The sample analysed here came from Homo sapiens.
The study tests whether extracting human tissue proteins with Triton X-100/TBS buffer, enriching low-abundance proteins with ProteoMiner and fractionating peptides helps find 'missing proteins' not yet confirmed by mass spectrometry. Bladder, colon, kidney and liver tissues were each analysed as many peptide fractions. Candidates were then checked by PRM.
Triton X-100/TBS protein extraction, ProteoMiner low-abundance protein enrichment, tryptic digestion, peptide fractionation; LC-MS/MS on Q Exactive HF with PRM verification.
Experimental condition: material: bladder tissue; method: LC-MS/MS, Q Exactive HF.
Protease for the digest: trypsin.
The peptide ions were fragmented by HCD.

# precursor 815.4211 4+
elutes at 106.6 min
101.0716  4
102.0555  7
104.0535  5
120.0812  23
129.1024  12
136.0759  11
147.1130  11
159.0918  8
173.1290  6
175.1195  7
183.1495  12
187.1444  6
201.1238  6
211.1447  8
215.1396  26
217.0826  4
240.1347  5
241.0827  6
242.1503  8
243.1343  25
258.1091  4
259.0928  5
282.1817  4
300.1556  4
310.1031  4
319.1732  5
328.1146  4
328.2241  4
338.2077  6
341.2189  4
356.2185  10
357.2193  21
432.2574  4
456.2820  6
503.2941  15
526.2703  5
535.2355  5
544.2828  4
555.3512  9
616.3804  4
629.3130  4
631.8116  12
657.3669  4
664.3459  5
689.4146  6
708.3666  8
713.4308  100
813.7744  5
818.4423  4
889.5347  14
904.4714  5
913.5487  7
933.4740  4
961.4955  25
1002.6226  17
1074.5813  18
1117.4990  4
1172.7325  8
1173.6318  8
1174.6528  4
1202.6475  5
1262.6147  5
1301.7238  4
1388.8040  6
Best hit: ELLMGIFEMGWEKPSPIQEESIPIALSGR with an M+1 precursor (0.90)
Chemical formula: C147H233N35O44S2
Share of listed intensity explained: 59%
Bond coverage: 12 of 28
From protein: Probable ATP-dependent RNA helicase DDX6 (DDX6, P26196)
Residues: 106-134
Taxon: Homo sapiens
Measured neutral mass: 3257.655 Da (M+1 peak)
Order taken from the database: E1-L2, M4-G5, F7-E8, M9-E20, S21-I22, S27-G28
Interpreted peaks:
m/z 175.1195: y1
m/z 319.1732: y3
m/z 432.2574: y4
m/z 503.2941: y5
m/z 616.3804: y6
m/z 713.4308: y7
m/z 357.2193: y7++
m/z 913.5487: y9
m/z 243.1343: b2
m/z 356.2185: b3
m/z 544.2828: b5
m/z 657.3669: b6
m/z 933.4740: b8
m/z 338.2077: b3-H2O
m/z 526.2703: b5-H2O
m/z 102.0555: a1
m/z 215.1396: a2
m/z 328.2241: a3
m/z 173.1290: internal SI-CO
m/z 183.1495: internal PI-CO
m/z 201.1238: internal SI
m/z 211.1447: internal PI
m/z 217.0826: internal ES
m/z 241.0827: internal EE-H2O
m/z 242.1503: internal IQ
m/z 258.1091: internal QE
m/z 259.0928: internal EE
m/z 282.1817: internal PIA
m/z 101.0716: immonium Q
m/z 104.0535: immonium M
m/z 120.0812: immonium F
m/z 159.0918: immonium W